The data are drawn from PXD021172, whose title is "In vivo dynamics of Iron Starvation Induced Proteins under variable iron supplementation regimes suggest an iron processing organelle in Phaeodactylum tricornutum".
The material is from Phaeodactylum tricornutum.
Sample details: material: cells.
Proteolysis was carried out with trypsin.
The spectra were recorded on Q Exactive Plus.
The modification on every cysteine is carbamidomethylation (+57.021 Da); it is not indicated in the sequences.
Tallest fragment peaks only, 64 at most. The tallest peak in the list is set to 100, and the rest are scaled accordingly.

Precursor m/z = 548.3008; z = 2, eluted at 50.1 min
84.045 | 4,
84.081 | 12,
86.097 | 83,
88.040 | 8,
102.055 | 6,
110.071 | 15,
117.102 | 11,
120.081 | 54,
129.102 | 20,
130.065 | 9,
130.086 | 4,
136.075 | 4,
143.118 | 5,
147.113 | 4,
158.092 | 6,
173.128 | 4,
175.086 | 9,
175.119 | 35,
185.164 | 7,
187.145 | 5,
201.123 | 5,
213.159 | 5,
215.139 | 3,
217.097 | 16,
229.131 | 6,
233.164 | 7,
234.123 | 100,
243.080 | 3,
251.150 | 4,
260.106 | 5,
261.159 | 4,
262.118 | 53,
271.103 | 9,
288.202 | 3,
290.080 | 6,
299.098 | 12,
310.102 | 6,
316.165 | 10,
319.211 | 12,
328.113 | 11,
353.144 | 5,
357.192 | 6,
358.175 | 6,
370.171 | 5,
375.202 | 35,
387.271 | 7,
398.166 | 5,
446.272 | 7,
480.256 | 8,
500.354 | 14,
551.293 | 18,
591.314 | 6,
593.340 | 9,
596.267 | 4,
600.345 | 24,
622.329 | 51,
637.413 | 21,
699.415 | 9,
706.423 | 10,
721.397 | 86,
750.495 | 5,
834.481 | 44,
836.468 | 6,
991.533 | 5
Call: NFIVAASFAR [firm, 99%]
Molecular formula: C51H78N14O13
From protein: Coatomer subunit alpha (PHATRDRAFT_21929, B7G4Z7)
Fragment ions:
- immonium L/I, 86.097
- immonium F, 120.081
- y1-NH3, 158.092
- y1, 175.119
- int. IV-CO, 185.164
- int. IV, 213.159
- y2-NH3, 229.131
- int. FI-CO, 233.164
- a2, 234.123
- int. FI, 261.159
- b2, 262.118
- b3-H2O, 357.192
- b3-NH3, 358.175
- b3, 375.202
- y4, 480.256
- y5, 551.293
- y6, 622.329
- y7, 721.397
- y8, 834.481